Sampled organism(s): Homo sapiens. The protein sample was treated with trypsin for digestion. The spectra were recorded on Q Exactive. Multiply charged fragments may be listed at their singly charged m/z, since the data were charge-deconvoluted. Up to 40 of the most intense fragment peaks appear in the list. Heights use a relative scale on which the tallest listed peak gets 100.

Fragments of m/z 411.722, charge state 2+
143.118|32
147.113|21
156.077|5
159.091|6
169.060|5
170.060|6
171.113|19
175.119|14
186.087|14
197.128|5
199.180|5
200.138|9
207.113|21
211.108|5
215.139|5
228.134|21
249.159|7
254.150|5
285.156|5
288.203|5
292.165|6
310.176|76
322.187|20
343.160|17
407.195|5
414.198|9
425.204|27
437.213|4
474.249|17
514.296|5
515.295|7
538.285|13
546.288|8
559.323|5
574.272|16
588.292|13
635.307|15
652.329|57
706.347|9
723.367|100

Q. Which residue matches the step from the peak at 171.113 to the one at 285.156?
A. They sit 114.043 apart, and that matches asparagine (N) (residue mass 114.043).

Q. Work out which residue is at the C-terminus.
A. K = lysine.

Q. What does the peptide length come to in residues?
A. It contains 7 residues.

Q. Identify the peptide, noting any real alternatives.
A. VANLDYK (near certain, 99%)

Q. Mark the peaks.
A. a2 (143.12), y1 (147.11), b2 (171.11), int. AN (186.09), int. NL-CO (200.14), int. NL (228.13), b3 (285.16), y2-H2O (292.17), y2 (310.18), int. NLD (343.16), y3-H2O (407.20), int. ANLD (414.20), y3 (425.20), y4 (538.29), y5-NH3 (635.31), y5 (652.33), y6 (723.37)

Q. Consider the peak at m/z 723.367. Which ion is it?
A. The signal at m/z 723.367 is annotated y6: the last 6 residues (ANLDYK), charge 1+.

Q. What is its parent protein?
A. Heterogeneous nuclear ribonucleoprotein M (HNRNPM, P52272), residues 208 to 214.

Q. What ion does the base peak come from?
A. The ion observed at m/z 723.367 is y6. It represents the last 6 residues (ANLDYK), charge 1+.

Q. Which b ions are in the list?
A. b2 and b3.